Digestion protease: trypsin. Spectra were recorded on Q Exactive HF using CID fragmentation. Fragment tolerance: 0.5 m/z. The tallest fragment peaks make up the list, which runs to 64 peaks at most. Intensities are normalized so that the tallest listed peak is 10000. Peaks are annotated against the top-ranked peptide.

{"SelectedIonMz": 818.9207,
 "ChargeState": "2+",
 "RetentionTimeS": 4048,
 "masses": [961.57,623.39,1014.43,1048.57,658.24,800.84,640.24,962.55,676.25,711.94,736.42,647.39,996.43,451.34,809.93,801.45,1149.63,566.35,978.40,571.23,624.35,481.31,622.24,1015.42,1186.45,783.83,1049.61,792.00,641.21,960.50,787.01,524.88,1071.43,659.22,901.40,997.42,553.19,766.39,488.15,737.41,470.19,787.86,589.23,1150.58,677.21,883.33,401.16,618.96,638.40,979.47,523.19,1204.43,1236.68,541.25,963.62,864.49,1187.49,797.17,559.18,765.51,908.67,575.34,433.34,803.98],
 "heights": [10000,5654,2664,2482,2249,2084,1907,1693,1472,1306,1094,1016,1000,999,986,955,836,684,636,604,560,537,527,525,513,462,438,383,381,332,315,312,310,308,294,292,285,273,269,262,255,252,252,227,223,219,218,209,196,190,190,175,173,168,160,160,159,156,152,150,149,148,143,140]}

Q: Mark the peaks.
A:
| m/z | ion |
|---|---|
| 451.34 | y(1) +K(tmtpro) |
| 566.35 | y(2) +D |
| 623.39 | y(3) +G |
| 736.42 | y(4) +I |
| 864.49 | y(5) +Q |
| 961.57 | y(6) +P |
| 481.31 | y(6)^2 |
| 1048.57 | y(7) +S |
| 524.88 | y(7)^2 |
| 1149.63 | y(8) +T |
| 618.96 | y(9)^2 +S |
| 647.39 | y(10)^2 +G |
| 711.94 | y(11)^2 +E |
| 401.16 | b(4) |
| 488.15 | b(5) +S |
| 589.23 | b(6) +T |
| 676.25 | b(7) +S |
| 901.40 | b(9) +PQ |
| 1014.43 | b(10) +I |
| 1071.43 | b(11) +G |
| 1186.45 | b(12) +D |
| 470.19 | b(5)-H2O |
| 571.23 | b(6)-H2O |
| 658.24 | b(7)-H2O |
| 883.33 | b(9)-H2O |
| 996.43 | b(10)-H2O |
| 809.93 | precursor-H2O^2 |
| 624.35 | y(3) 13C |
| 659.22 | b(7)-H2O 13C |
| 677.21 | b(7) 13C |
| 737.41 | y(4) 13C |
| 962.55 | y(6) 13C |
| 1015.42 | b(10) 13C |
| 1049.61 | y(7) 13C |
| 1150.58 | y(8) 13C |
| 1187.49 | b(12) 13C |

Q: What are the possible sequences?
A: DVEGSTSPQIGDK(tmtpro)
Certainty: 99%

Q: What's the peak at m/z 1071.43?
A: m/z 1071.43 is due to b(11), that is, the first 11 residues (DVEGSTSPQIG), charge 1+.